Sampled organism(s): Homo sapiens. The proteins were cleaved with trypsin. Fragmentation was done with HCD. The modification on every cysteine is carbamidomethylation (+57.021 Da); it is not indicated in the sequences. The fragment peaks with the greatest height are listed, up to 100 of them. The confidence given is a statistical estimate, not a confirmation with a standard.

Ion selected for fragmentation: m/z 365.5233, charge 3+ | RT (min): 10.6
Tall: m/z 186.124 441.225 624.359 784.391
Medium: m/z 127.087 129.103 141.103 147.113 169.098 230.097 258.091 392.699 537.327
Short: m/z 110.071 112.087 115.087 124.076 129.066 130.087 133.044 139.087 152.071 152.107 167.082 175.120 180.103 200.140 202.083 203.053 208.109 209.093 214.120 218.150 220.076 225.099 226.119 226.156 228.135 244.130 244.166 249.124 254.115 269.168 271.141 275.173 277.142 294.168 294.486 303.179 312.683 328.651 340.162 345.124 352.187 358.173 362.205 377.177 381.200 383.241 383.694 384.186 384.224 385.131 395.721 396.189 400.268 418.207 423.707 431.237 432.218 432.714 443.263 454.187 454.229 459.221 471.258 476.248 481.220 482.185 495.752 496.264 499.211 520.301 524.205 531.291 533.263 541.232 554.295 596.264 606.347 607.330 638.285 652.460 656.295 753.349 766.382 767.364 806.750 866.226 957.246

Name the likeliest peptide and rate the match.
NVPCSHRPK 0.99

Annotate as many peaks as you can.
| m/z | ion |
|---|---|
| 147.113 | y1+ |
| 244.166 | y2+ |
| 400.268 | y3+ |
| 537.327 | y4+ |
| 269.168 | y4++ |
| 624.359 | y5+ |
| 312.683 | y5++ |
| 784.391 | y6+ |
| 392.699 | y6++ |
| 441.225 | y7++ |
| 294.486 | y7+++ |
| 214.120 | b2+ |
| 129.103 | y1-H2O+ |
| 130.087 | y1-NH3+ |
| 226.156 | y2-H2O+ |
| 383.241 | y3-NH3+ |
| 520.301 | y4-NH3+ |
| 606.347 | y5-H2O+ |
| 607.330 | y5-NH3+ |
| 766.382 | y6-H2O+ |
| 767.364 | y6-NH3+ |
| 383.694 | y6-H2O++ |
| 384.186 | y6-NH3++ |
| 432.218 | y7-H2O++ |
| 432.714 | y7-NH3++ |
| 186.124 | a2+ |
| 225.099 | internal-SH |
| 230.097 | internal-PC-CO |
| 258.091 | internal-PC |
| 294.168 | internal-HR |
| 345.124 | internal-PCS |
| 381.200 | internal-SHR |
| 385.131 | internal-CSH |
| 482.185 | internal-PCSH |
| 541.232 | internal-CSHR |
| 638.285 | internal-PCSHR |
| 110.071 | imm. H |
| 112.087 | imm. R-NH3 |
| 133.044 | imm. C(cam) |